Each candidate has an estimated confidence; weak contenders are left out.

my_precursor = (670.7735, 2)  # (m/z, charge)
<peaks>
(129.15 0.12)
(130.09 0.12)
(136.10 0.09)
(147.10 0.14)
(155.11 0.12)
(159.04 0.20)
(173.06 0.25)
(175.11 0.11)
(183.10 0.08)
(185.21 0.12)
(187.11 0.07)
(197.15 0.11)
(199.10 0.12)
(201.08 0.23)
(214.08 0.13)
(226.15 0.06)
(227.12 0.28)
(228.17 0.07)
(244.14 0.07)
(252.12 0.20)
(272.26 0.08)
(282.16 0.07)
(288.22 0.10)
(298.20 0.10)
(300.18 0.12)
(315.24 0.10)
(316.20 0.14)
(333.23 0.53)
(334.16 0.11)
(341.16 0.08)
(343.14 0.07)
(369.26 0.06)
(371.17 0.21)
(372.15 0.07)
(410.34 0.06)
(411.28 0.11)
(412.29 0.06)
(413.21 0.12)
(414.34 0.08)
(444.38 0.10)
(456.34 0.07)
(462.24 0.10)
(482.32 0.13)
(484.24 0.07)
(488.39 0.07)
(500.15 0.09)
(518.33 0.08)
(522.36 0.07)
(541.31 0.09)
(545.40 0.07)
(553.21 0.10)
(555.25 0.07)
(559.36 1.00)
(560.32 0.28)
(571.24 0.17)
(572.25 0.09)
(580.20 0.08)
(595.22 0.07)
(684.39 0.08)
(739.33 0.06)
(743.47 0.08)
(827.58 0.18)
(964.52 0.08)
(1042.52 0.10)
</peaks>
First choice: AEDS[Phospho]DAIPEWK [confident]
Chemical formula: C55H82N13O24P | Intensity explained: 48% | Bonds covered: 7 of 10 | Protein: Ankyrin-1 (Ank1, Q02357) | Protein positions: 1586-1596 | Organism: Mus musculus | Measured neutral mass: 1339.532 Da | Residues the ladder does not order: A1-E2, S4-D5, A6-I7
Fragment assignments:
<peaks>
(129.15 0.12) y1-H2O
(130.09 0.12) unknown
(136.10 0.09) unknown
(147.10 0.14) y1
(155.11 0.12) unknown
(159.04 0.20) Imm-W
(173.06 0.25) a2
(175.11 0.11) unknown
(183.10 0.08) b2-H2O
(185.21 0.12) unknown
(187.11 0.07) unknown
(197.15 0.11) unknown
(199.10 0.12) unknown
(201.08 0.23) b2
(214.08 0.13) unknown
(226.15 0.06) unknown
(227.12 0.28) unknown
(228.17 0.07) unknown
(244.14 0.07) unknown
(252.12 0.20) unknown
(272.26 0.08) unknown
(282.16 0.07) unknown
(288.22 0.10) a3
(298.20 0.10) b3-H2O
(300.18 0.12) unknown
(315.24 0.10) y2-H2O
(316.20 0.14) b3
(333.23 0.53) y2
(334.16 0.11) unknown
(341.16 0.08) unknown
(343.14 0.07) unknown
(369.26 0.06) unknown
(371.17 0.21) unknown
(372.15 0.07) unknown
(410.34 0.06) unknown
(411.28 0.11) unknown
(412.29 0.06) unknown
(413.21 0.12) unknown
(414.34 0.08) unknown
(444.38 0.10) unknown
(456.34 0.07) unknown
(462.24 0.10) y3
(482.32 0.13) unknown
(484.24 0.07) unknown
(488.39 0.07) unknown
(500.15 0.09) b5-H3PO4
(518.33 0.08) unknown
(522.36 0.07) unknown
(541.31 0.09) y4-H2O
(545.40 0.07) unknown
(553.21 0.10) unknown
(555.25 0.07) unknown
(559.36 1.00) y4
(560.32 0.28) y4 iso1
(571.24 0.17) b6-H3PO4
(572.25 0.09) unknown
(580.20 0.08) b5-H2O
(595.22 0.07) unknown
(684.39 0.08) b7-H3PO4
(739.33 0.06) unknown
(743.47 0.08) y6
(827.58 0.18) unknown
(964.52 0.08) unknown
(1042.52 0.10) y9-H3PO4
</peaks>

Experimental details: Taxonomy: Mus musculus. Instrument for these spectra: Orbitrap Fusion Lumos. Fragment m/z values are accurate only to about 0.5.